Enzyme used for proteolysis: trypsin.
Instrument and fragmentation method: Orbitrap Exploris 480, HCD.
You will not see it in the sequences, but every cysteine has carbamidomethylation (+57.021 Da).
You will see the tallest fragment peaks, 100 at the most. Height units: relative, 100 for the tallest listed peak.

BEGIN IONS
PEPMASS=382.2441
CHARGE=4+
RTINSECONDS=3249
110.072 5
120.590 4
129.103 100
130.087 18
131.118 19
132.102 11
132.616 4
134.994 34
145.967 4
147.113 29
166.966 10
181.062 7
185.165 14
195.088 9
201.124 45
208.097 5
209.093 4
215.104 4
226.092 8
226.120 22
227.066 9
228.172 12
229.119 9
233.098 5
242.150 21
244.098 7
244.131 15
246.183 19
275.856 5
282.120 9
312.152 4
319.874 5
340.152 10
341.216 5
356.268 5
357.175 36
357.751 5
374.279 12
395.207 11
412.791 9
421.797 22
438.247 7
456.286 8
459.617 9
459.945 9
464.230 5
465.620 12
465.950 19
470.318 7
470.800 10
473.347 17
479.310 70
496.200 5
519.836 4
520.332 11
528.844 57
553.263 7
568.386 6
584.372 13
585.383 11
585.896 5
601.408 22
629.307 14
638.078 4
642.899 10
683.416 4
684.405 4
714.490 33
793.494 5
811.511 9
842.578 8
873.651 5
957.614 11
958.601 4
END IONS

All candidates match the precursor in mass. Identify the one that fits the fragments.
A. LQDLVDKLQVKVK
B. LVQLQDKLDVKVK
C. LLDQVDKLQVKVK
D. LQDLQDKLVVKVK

A.

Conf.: 0.90
Peak labels:
129.103,y1-H2O
479.310,y8++
528.844,y9++
201.124,int(DL-CO)
357.175,b3
714.490,y6
147.113,y1
421.797,y7++
601.408,y5
242.150,b2
246.183,y2
130.087,y1-NH3
473.347,y4
244.131,int(DK)
584.372,y5-NH3
228.172,y2-H2O
374.279,y3
957.614,y8
520.332,y9-NH3++
585.383,y10++
340.152,b3-NH3
470.800,y8-NH3++
642.899,y11++
229.119,int(DL)
456.286,int(LVDK)
842.578,y7
357.751,y6++
356.268,y3-H2O
319.874,y8+++
215.104,int(VD)
519.836,y9-H2O++